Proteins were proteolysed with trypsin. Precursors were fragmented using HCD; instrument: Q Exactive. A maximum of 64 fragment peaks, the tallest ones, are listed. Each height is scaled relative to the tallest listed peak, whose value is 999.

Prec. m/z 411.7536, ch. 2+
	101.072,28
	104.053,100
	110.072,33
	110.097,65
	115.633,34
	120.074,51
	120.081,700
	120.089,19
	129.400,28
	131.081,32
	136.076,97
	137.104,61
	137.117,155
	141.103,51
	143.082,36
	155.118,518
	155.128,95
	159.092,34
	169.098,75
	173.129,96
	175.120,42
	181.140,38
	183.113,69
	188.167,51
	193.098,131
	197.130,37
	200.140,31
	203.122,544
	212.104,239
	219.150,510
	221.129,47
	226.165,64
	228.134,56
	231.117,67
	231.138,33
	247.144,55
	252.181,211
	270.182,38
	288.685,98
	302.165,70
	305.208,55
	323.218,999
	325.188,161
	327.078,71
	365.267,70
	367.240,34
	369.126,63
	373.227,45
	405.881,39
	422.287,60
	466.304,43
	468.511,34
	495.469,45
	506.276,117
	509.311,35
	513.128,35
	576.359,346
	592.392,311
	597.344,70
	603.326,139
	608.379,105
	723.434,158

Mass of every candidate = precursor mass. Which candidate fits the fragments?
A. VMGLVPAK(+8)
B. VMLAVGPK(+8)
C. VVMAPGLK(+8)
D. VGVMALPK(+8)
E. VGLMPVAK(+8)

Chosen: A (VMGLVPAK(+8)). Ion matches (b and y): 8 for A, 5 for B, 3 for C, 4 for D and 6 for E.

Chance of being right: 99%
Matched peaks: 155.13 y1, 226.17 y2, 323.22 y3, 422.29 y4, 592.39 y6, 723.43 y7, 231.12 b2, 597.34 b6, 137.12 y1-H2O, 305.21 y3-H2O, 203.12 a2, 270.18 int(GLV), 104.05 imm(M)